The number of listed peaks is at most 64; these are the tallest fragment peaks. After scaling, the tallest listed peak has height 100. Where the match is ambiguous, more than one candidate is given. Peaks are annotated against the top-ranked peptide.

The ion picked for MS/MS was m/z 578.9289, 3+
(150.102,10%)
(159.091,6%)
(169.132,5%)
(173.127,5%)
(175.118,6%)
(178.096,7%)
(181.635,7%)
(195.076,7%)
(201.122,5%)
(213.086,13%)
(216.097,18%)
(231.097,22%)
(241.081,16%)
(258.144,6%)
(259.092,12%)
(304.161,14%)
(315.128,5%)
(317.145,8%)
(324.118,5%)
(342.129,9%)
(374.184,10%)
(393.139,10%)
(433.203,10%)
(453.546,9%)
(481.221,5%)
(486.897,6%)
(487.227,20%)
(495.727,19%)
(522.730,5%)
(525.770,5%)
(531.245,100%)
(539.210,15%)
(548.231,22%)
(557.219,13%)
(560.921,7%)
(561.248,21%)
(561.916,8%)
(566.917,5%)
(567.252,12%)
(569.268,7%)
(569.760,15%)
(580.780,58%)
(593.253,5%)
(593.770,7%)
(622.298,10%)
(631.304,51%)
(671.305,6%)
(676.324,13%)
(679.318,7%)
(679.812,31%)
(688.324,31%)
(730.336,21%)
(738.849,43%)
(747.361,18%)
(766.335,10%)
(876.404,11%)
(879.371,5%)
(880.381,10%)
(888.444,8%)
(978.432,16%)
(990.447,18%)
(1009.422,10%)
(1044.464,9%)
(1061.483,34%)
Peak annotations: 173.127 = int. TV-CO, 175.118 = y1, 201.122 = int. TV, 216.097 = int. TN, 231.097 = a2, 241.081 = b2-H2O, 259.092 = b2, 304.161 = y2, 315.128 = int. ANE, 317.145 = int. TNT, 342.129 = b3-H2O, 374.184 = y6(2+), 433.203 = y3, 495.727 = y8(2+), 522.730 = y9-NH3(2+), 531.245 = y9(2+), 548.231 = y4, 557.219 = b5-H2O, 580.780 = y10(2+), 622.298 = y11-H2O(2+), 631.304 = y11(2+), 676.324 = y5, 679.318 = y12-H2O(2+), 679.812 = y12-NH3(2+), 688.324 = y12(2+), 730.336 = y6-NH3, 738.849 = y13(2+), 747.361 = y6, 876.404 = y7, 990.447 = y8, 1044.464 = y9-NH3, 1061.483 = y9
Candidate sequences:
  EETNTVANEAKDEER (99%)
Modified residues: none | Calculated monoisotopic mass: 1733.7704 Da | Mass error: -3.2 ppm | Share of listed intensity explained: 69% | Cleavages seen: 13 of 14 | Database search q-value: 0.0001 | Observed mass: 1733.765 Da

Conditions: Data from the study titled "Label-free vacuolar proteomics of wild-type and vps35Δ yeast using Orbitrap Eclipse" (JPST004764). Sample from Saccharomyces cerevisiae. Proteins were subjected to digestion with trypsin. Run on Orbitrap Eclipse, fragmented with HCD.